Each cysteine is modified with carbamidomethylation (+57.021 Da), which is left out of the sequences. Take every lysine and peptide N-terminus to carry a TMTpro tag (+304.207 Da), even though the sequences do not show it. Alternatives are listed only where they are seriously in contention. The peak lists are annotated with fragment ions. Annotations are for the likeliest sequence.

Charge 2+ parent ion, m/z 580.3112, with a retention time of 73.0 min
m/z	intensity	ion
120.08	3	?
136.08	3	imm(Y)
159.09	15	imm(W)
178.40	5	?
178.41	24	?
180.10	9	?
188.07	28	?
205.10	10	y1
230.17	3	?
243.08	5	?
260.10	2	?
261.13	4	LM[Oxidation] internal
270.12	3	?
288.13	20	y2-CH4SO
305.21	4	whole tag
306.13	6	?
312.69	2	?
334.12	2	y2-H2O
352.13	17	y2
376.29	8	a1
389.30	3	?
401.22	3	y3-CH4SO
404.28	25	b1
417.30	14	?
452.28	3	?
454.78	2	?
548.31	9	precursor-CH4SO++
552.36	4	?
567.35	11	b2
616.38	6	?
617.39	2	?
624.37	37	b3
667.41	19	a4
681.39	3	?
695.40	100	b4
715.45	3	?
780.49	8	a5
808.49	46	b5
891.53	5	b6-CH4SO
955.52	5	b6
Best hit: VYGALM[Oxidation]W
Estimated confidence: near certain
Theoretical neutral mass: 1158.6068 Da | Error: +0.9 ppm | Matched intensity: 73% | Bond coverage: 6 of 6 | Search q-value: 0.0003 | Precursor neutral mass: 1158.608 Da

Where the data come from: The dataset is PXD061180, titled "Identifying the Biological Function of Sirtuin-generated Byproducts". The sample was taken from Homo sapiens. Experimental condition: strain: HCT116; material: cell lysate; extract: soluble fraction after 48-58 °C heat gradient; multiplexed treatments: water control, O-acetyl-ADP-ribose, ADP-ribose, nicotinamide, NAD, AMP (1 mM each). Enzymatic digestion was performed using trypsin. Data were collected with HCD fragmentation on Orbitrap Fusion Lumos.